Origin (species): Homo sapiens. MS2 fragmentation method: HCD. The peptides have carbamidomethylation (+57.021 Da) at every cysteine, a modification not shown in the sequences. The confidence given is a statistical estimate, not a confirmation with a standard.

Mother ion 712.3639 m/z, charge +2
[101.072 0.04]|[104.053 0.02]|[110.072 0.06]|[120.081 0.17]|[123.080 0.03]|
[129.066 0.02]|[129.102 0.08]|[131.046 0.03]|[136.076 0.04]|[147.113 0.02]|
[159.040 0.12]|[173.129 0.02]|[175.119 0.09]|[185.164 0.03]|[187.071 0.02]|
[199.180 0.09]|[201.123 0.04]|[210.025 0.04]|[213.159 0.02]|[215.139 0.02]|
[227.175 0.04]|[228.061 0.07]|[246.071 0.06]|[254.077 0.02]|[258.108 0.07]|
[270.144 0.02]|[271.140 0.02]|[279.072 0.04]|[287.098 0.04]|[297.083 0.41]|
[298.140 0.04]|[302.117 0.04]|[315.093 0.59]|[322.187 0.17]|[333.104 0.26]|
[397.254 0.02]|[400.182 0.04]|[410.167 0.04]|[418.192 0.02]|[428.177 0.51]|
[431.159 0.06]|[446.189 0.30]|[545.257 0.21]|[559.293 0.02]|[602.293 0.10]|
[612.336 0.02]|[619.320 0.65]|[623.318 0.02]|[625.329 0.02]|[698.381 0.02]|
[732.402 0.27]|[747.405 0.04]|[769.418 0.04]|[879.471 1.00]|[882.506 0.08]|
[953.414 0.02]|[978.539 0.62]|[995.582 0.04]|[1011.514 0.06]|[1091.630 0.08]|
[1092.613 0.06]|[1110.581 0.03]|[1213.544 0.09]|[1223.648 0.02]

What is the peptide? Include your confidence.
[Carbamyl]-DSSLVFIPAEFR (confidence 99%)

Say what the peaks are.
879.471 [y7], 619.320 [y5], 978.539 [y8], 315.093 [b3-H2O], 428.177 [b4-H2O], 446.189 [b4], 732.402 [y6], 333.104 [b3], 545.257 [b5], 322.187 [y2], 120.081 [imm(F)], 159.040 [b1], 602.293 [y5-NH3], 175.119 [y1], 1091.630 [y9], 228.061 [b2-H2O], 246.071 [b2], 201.123 [int. SL], 298.140 [int. PAE], 185.164 [int. LV-CO], 131.046 [a1], 173.129 [int. SL-CO], 213.159 [int. LV], 418.192 [a4]